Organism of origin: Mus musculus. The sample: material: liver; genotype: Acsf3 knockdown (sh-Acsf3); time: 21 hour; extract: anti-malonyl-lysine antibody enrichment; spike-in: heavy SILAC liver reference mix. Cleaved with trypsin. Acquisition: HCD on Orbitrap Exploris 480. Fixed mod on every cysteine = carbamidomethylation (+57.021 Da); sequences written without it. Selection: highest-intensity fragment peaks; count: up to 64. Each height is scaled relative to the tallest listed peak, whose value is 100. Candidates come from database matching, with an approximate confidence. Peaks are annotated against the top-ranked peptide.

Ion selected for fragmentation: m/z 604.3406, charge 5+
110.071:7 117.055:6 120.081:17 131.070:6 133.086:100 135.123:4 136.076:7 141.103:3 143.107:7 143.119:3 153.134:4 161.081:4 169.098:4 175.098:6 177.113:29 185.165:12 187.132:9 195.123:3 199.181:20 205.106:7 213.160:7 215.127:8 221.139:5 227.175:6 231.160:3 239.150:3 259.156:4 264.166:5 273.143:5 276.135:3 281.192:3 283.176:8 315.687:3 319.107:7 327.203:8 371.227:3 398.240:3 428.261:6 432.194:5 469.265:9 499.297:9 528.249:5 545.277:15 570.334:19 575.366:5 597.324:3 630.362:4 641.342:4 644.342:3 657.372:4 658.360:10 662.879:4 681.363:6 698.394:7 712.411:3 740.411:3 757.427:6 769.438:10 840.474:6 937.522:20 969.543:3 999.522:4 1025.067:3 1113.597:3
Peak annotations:
153.134: y1 +K(+6.02)
281.192: y2 +Q
428.261: y3 +F
499.297: y4 +A
570.334: y5 +A
698.394: y6 +Q
769.438: y7 +A
840.474: y8 +A
937.522: y9 +P
469.265: y9 2+
1025.067: y19 2+
227.175: b2 +LL
398.240: b4 +GN
545.277: b5 +M(+15.99)
658.360: b6 +I
757.427: b7 +V
135.123: y1-H2O
264.166: y2-NH3
681.363: y6-NH3
528.249: b5-NH3
641.342: b6-NH3
740.411: b7-NH3
630.362: b12-NH3 2+
199.181: a2
319.107: int GNM(+15.99)
432.194: int LGNM(+15.99)
110.071: Imm-H
120.081: Imm-F
Candidates:
- LLGNM(+15.99)IVIVLGHHLGK(+6.02)DFTPAAQAAFQK(+6.02)	0.99
PTMs: oxidation on M5, a heavy SILAC label on K16 and a heavy SILAC label on K28 | Chemical formula: C126[13C]12H221N37O36S | Calculated monoisotopic mass: 3016.6723 Da | Backbone bonds with an ion: 15 of 27 | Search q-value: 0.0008 | Observed mass: 3016.667 Da